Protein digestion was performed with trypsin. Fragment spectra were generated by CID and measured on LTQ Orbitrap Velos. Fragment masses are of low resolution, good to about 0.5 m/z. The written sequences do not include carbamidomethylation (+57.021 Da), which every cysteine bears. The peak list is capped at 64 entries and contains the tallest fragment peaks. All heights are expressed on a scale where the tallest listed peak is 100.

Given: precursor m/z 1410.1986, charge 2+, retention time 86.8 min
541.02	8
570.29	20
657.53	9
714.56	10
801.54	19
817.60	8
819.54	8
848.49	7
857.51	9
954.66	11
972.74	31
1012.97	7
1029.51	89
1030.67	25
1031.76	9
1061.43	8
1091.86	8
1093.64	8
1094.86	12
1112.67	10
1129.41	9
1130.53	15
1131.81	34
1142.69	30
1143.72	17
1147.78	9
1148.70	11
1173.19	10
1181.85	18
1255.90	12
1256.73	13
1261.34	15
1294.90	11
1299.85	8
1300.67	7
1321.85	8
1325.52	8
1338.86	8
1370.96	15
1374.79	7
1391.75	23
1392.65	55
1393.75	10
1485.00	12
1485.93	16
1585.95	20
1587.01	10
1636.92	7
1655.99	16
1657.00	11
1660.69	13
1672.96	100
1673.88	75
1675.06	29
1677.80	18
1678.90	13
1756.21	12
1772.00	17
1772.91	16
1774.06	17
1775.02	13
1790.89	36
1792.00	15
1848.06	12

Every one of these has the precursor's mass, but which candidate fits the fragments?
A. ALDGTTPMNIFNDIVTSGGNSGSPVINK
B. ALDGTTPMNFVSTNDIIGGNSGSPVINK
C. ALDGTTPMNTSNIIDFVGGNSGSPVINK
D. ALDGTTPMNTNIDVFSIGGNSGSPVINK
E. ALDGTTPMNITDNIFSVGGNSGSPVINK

B, which is ALDGTTPMNFVSTNDIIGGNSGSPVINK. Matched b and y ion counts: 10 for A, 19 for B, 10 for C, 12 for D and 10 for E.

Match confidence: 0.99
Fragment ions: [(570.29, "y5"), (657.53, "y6"), (714.56, "y7"), (801.54, "y8"), (972.74, "y10"), (1029.51, "y11"), (1142.69, "y12"), (1255.90, "y13"), (1370.96, "y14"), (1485.00, "y15"), (1585.95, "y16"), (1672.96, "y17"), (1772.00, "y18"), (1181.85, "y23 2+"), (1374.79, "y27 2+"), (1147.78, "b11"), (1677.80, "b16"), (1790.89, "b17"), (1848.06, "b18"), (954.66, "y10-H2O"), (1655.99, "y17-NH3"), (1130.53, "b11-NH3"), (1660.69, "b16-NH3"), (1143.72, "y12 M+1"), (1587.01, "y16 M+1"), (1657.00, "y17-NH3 M+1"), (1673.88, "y17 M+1"), (1678.90, "b16 M+1"), (1792.00, "b17 M+1")]